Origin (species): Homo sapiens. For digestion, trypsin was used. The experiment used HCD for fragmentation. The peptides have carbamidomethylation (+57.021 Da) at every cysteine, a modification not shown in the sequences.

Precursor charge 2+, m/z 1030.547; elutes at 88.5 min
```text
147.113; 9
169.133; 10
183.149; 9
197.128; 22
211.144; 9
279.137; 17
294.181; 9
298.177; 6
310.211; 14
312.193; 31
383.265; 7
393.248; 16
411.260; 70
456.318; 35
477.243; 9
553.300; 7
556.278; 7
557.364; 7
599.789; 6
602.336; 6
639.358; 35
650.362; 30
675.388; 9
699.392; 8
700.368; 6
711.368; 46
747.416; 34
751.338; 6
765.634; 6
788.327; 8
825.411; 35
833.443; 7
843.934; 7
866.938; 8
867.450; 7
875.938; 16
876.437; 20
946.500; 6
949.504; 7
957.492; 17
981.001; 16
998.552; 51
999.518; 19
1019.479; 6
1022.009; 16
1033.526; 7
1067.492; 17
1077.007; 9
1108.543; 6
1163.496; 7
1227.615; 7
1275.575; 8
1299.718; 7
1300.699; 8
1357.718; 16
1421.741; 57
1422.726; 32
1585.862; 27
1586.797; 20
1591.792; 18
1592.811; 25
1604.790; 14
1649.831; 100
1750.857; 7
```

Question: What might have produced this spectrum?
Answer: VPITPMPQYSIM[+15.9949]ETPVLK 99%

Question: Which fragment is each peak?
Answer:
* 147.113 = y1+
* 169.133 = a2+
* 183.149 = PI-CO internal
* 197.128 = b2+
* 211.144 = PI internal
* 294.181 = PIT-H2O internal
* 298.177 = TPV internal
* 310.211 = b3+
* 312.193 = PIT internal
* 383.265 = a4+
* 393.248 = b4-H2O+
* 411.260 = b4+
* 456.318 = y4+
* 557.364 = y5+
* 639.358 = b6+
* 711.368 = y12++
* 825.411 = y14++
* 833.443 = y7+
* 866.938 = y15-H2O++
* 875.938 = y15++
* 876.437 = y15++ 13C
* 981.001 = y17++
* 1421.741 = y12+
* 1604.790 = b14+
* 1649.831 = y14+
* 1750.857 = y15+

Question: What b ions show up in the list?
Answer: b2, b3, b4, b6 and b14.

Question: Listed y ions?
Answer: y1, y4, y5, y7, y12, y14, y15 and y17.